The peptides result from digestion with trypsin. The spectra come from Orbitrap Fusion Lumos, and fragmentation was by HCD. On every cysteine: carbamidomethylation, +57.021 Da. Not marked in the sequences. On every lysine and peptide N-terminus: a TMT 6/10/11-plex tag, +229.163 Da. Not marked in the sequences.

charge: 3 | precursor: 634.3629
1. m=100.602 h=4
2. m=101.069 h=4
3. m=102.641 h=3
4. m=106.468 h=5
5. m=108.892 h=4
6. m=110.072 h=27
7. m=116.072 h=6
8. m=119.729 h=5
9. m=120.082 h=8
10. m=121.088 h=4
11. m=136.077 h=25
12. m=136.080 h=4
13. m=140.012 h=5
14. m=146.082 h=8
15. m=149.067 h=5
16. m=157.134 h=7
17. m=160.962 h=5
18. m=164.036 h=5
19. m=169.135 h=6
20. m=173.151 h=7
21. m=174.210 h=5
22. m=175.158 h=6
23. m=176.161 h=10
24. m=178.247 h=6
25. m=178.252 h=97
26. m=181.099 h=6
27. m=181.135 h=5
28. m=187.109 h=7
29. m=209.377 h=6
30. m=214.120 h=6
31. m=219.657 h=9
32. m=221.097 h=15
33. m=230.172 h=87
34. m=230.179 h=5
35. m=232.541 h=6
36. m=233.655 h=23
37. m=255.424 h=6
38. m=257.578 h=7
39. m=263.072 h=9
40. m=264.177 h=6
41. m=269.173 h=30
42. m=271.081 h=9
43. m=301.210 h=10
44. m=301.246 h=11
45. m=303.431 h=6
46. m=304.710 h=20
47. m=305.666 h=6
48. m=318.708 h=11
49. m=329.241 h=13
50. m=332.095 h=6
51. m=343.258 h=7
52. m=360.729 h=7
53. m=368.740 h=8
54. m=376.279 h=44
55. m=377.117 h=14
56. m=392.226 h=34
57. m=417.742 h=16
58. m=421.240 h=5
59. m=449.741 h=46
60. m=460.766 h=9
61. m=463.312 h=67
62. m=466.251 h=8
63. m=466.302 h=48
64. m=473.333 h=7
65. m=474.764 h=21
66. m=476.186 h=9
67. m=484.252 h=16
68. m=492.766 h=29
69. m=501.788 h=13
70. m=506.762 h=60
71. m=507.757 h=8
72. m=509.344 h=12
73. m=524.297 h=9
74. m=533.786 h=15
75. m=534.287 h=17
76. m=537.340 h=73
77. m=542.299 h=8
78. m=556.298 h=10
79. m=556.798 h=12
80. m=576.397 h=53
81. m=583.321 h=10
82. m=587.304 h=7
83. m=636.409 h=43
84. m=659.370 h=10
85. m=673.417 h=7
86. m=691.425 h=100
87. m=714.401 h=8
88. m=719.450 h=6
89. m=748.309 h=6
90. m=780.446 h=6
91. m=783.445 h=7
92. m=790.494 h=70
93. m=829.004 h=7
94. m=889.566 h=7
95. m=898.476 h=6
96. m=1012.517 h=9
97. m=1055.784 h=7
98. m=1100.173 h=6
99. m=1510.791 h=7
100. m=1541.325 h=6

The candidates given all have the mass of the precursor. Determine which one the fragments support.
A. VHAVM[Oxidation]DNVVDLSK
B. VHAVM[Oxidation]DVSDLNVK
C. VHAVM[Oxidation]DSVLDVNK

Selected: A, VHAVM[Oxidation]DNVVDLSK. Count of matched b and y ions: 20 for A, 12 for B and 12 for C.

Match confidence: confident, 99%
Assignments: 376.279 -> y1; 463.312 -> y2; 576.397 -> y3; 691.425 -> y4; 790.494 -> y5; 889.566 -> y6; 329.241 -> b1; 466.302 -> b2; 233.655 -> b2++; 537.340 -> b3; 269.173 -> b3++; 636.409 -> b4; 318.708 -> b4++; 783.445 -> b5; 392.226 -> b5++; 898.476 -> b6; 449.741 -> b6++; 1012.517 -> b7; 506.762 -> b7++; 556.298 -> b8++; 673.417 -> y4-H2O; 719.450 -> b5-CH4SO; 301.246 -> a1; 509.344 -> a3; 214.120 -> internal NV; 263.072 -> internal M[Oxidation]D; 377.117 -> internal M[Oxidation]DN; 476.186 -> internal VM[Oxidation]DN; 110.072 -> immonium H; 230.172 -> cleaved tag; 556.798 -> b8++ 13C